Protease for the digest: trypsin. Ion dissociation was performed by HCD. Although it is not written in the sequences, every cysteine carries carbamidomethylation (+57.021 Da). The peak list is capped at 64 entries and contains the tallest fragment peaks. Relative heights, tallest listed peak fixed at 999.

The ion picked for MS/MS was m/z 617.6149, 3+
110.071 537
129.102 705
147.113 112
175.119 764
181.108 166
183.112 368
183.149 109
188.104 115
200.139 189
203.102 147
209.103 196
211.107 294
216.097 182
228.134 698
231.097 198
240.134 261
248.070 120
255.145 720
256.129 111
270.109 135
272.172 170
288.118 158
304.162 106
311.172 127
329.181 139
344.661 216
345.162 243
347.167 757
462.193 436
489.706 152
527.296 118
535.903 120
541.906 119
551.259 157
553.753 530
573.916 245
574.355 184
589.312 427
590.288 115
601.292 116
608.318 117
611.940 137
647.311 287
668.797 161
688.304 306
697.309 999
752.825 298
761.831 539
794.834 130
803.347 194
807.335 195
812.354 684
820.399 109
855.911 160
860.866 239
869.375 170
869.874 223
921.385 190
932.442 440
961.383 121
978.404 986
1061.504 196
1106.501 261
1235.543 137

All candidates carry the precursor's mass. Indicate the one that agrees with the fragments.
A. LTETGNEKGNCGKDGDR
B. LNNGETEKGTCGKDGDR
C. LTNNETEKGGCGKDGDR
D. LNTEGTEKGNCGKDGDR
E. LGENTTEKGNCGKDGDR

D, namely LNTEGTEKGNCGKDGDR.

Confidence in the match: 99%
Peak identities:
175.119  y1
188.104  int NT-CO
200.139  a2
203.102  int TE-CO
211.107  b2-NH3
216.097  int NT
228.134  b2
231.097  int TE
270.109  int TEG-H2O
288.118  int TEG
311.172  b3-H2O
329.181  b3
347.167  y3
462.193  y4
489.706  y9(2+)
541.906  y15(3+)
553.753  y10(2+)
590.288  y5
611.940  p-NH3(3+)
647.311  y6
668.797  y12(2+)
688.304  y13-H2O(2+)
697.309  y13(2+)
761.831  y14(2+)
803.347  y15-H2O(2+)
807.335  y7
812.354  y15(2+)
860.866  y16-NH3(2+)
869.375  y16(2+)
869.874  y16(2+)+i
921.385  y8
961.383  y9-NH3
978.404  y9
1106.501  y10
1235.543  y11